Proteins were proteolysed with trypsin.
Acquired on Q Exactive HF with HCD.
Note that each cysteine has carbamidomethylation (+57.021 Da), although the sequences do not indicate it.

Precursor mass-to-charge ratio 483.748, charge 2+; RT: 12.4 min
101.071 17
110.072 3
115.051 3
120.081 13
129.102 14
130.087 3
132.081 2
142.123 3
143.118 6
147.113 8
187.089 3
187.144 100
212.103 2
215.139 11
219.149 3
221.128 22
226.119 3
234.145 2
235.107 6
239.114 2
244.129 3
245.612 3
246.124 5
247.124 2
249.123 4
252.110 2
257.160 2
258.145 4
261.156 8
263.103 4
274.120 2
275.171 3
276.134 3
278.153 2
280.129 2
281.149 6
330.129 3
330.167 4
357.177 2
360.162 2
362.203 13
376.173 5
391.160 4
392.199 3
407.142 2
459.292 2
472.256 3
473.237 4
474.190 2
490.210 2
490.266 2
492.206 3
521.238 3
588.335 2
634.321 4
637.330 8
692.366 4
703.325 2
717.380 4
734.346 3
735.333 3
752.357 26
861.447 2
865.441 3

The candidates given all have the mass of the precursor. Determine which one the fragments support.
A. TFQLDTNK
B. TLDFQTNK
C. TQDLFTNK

B

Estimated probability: 0.99
Annotation: 101.071 = immonium Q | 120.081 = immonium F | 129.102 = y(1)-H2O+ | 130.087 = y(1)-NH3+ | 147.113 = y(1)+ | 187.144 = a(2)+ | 215.139 = b(2)+ | 235.107 = int(DF-CO) | 244.129 = y(2)-NH3+ | 261.156 = y(2)+ | 263.103 = int(DF) | 276.134 = int(FQ) | 330.167 = b(3)+ | 362.203 = y(3)+ | 391.160 = int(DFQ) | 472.256 = y(4)-H2O+ | 473.237 = y(4)-NH3+ | 490.266 = y(4)+ | 492.206 = int(DFQT) | 637.330 = y(5)+ | 734.346 = y(6)-H2O+ | 735.333 = y(6)-NH3+ | 752.357 = y(6)+ | 865.441 = y(7)+